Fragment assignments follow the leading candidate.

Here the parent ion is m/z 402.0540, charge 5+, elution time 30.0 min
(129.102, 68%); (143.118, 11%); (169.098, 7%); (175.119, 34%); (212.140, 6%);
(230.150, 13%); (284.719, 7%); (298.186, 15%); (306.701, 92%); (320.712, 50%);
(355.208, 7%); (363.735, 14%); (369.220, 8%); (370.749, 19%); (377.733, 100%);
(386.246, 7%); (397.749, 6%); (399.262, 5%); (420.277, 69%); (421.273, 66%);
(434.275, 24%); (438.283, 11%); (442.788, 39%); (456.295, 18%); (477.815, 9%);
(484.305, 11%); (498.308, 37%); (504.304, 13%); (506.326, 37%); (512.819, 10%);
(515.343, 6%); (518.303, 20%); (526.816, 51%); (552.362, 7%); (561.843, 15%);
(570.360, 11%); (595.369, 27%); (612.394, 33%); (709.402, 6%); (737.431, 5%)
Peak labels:
| m/z | ion |
|---|---|
| 175.12 | y1+ |
| 515.34 | y4+ |
| 612.39 | y5+ |
| 306.70 | y5++ |
| 456.30 | y12+++ |
| 595.37 | y5-NH3+ |
| 298.19 | y5-NH3++ |
| 526.82 | y9-NH3++ |
| 355.21 | int TRP |
| 438.28 | int PRAL |
Possible peptides:
* VMLPKAALLVTTRPRALR (low, 60%)

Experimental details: Origin (species): Homo sapiens. RNA pulldown from HepG2 lysate with biotinylated LINC01186 or EGFP RNA; SDS-PAGE, Coomassie staining, in-gel trypsin digestion, ZipTip C18 cleanup; LC-MS/MS on Orbitrap Fusion; Proteome Discoverer 2.1 search. Sample details: strain: HepG2; material: cell lysate; extract: RNA pulldown, in-gel tryptic digest. For digestion, trypsin was used. Tandem mass spectra were obtained on Orbitrap Fusion by means of HCD fragmentation.